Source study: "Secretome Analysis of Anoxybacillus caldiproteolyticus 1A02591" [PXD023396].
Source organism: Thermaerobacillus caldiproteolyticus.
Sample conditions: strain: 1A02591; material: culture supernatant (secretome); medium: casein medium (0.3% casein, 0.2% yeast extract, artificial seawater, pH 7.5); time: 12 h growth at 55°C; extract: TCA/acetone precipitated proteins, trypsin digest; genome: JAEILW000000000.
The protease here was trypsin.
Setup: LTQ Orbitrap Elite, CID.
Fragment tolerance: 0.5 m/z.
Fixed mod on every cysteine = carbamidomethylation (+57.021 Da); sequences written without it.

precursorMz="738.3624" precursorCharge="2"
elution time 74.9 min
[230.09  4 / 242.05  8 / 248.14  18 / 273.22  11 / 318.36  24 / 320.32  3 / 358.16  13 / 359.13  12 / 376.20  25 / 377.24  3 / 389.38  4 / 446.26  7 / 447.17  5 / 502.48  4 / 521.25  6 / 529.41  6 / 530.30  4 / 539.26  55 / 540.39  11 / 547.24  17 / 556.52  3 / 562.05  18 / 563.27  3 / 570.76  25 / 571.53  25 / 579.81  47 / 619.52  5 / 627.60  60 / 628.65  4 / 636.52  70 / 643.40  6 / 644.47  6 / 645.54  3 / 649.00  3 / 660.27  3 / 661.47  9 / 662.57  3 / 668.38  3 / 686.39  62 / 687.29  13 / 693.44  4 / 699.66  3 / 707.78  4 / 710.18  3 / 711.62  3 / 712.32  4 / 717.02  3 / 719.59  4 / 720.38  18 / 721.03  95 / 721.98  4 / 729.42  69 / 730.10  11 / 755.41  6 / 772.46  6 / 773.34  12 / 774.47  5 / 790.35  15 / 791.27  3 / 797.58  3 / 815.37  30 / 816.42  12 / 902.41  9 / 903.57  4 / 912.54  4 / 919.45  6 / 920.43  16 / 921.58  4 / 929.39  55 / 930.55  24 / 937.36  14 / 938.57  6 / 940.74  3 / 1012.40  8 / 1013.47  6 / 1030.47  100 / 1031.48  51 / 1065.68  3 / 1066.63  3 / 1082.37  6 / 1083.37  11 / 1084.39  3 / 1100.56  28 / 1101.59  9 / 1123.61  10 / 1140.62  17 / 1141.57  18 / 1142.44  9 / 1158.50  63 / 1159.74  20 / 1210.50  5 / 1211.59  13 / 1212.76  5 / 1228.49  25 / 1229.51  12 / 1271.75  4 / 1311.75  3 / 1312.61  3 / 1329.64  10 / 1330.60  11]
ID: GFIQTNEFYQTK
Est. probability: 99%
Close rivals: none
Mods: none; Elemental formula: C68H98N16O21; Monoisotopic mass: 1474.7092 Da; Share of listed intensity explained: 67%; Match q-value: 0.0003; Protein match: Dihydrolipoyl dehydrogenase (HNR31_000138, A0A7W0BYF8); Position in protein: 299-310
Explained peaks: 248.14 y2, 376.20 y3, 539.26 y4, 686.39 y5, 815.37 y6, 929.39 y7, 1030.47 y8, 1158.50 y9, 579.81 y9++, 1271.75 y10, 636.52 y10++, 446.26 b4, 547.24 b5, 790.35 b7, 937.36 b8, 1100.56 b9, 1228.49 b10, 1329.64 b11, 230.09 y2-H2O, 358.16 y3-H2O, 521.25 y4-H2O, 668.38 y5-H2O, 1141.57 y9-NH3, 570.76 y9-H2O++, 773.34 b7-NH3, 919.45 b8-H2O, 920.43 b8-NH3, 1083.37 b9-NH3, 1210.50 b10-H2O, 1211.59 b10-NH3, 1312.61 b11-NH3, 729.42 p-H2O++, 377.24 y3 isotope, 540.39 y4 isotope, 687.29 y5 isotope, 774.47 b7-NH3 isotope, 791.27 b7 isotope, 816.42 y6 isotope, 921.58 b8-NH3 isotope, 930.55 y7 isotope, 1031.48 y8 isotope, 1084.39 b9-NH3 isotope, 1101.59 b9 isotope, 1142.44 y9-NH3 isotope, 1212.76 b10-NH3 isotope, 1229.51 b10 isotope, 1330.60 b11 isotope